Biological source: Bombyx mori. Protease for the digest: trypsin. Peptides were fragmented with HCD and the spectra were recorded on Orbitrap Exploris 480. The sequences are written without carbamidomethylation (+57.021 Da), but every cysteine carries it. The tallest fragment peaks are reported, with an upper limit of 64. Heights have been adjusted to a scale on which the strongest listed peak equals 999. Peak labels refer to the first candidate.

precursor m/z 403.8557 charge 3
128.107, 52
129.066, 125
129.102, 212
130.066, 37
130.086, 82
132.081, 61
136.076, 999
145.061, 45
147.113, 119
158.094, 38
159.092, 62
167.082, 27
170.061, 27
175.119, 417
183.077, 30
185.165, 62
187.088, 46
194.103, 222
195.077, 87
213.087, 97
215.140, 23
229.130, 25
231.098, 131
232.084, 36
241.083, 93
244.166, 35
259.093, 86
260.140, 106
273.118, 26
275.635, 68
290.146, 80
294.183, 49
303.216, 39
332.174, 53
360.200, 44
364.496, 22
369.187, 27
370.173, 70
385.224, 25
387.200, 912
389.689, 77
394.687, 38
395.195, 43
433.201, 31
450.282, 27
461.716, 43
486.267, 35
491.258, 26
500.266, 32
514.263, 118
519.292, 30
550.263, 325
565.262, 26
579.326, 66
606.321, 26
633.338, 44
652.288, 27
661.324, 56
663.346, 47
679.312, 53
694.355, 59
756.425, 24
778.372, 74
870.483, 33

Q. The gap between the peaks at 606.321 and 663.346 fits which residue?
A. Observed 57.025, residue mass 57.021, matched to glycine (G).

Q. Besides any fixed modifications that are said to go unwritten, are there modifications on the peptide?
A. Yes, as follows: deamidation on N5.

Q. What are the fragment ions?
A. y1 +R 175.119; y2 +K 303.216; y4 +SE 519.292; y5 +S 606.321; y6 +G 663.346; y6++ 332.174; y7 +N(+0.98) 778.372; y7++ 389.689; y8++ +S 433.201; y9++ +G 461.716; y10+++ +W 370.173; y1-NH3 158.094; a2 260.140; Imm-W 159.092

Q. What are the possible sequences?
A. TWGSN(+0.98)GSSEKR
Assignment confidence: firm, 99%